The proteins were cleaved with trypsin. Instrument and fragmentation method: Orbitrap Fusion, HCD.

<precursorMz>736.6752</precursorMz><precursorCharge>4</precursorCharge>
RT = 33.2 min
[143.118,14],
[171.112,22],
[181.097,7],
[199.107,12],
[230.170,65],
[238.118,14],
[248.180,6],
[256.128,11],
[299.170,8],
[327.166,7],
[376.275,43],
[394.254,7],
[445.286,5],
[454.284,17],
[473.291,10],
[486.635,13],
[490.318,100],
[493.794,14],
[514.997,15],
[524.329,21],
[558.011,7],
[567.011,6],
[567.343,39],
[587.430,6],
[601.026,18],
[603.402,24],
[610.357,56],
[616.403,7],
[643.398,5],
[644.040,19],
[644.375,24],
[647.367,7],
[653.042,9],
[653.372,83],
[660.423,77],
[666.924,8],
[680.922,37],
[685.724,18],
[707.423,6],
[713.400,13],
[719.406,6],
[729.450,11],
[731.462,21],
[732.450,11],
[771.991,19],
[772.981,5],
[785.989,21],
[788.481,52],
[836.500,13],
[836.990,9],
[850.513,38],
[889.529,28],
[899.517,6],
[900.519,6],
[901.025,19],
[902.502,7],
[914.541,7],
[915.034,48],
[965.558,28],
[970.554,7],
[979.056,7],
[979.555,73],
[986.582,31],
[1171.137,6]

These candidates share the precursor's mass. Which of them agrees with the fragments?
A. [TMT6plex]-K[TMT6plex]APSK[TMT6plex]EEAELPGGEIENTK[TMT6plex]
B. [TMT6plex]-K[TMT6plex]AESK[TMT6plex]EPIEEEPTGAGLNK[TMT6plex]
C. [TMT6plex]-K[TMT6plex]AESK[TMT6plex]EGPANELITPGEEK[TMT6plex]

The answer is B.

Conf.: 0.99
Peak annotations:
internal GL-CO: 143.118
internal GL: 171.112
internal PT-H2O: 181.097
internal PT: 199.107
intact tag: 230.170
internal PTG-H2O: 238.118
internal PTG: 256.128
internal GAGL: 299.170
internal PTGA: 327.166
y1: 376.275
b3++: 394.254
b6+++: 454.284
y2-NH3: 473.291
b7+++: 486.635
y2: 490.318
y8++: 493.794
b8+++: 524.329
b9+++: 567.343
b1: 587.430
y3: 603.402
b10+++: 610.357
b5++: 616.403
y4-NH3: 643.398
b11+++: 653.372
y4: 660.423
b6++: 680.922
b12+++: 685.724
b13+++: 719.406
b7++: 729.450
y5: 731.462
b8++: 785.989
y6: 788.481
b9++: 850.513
y7: 889.529
b10++: 915.034
b11-H2O++: 970.554
b11++: 979.555
y8: 986.582
b16++: 1171.137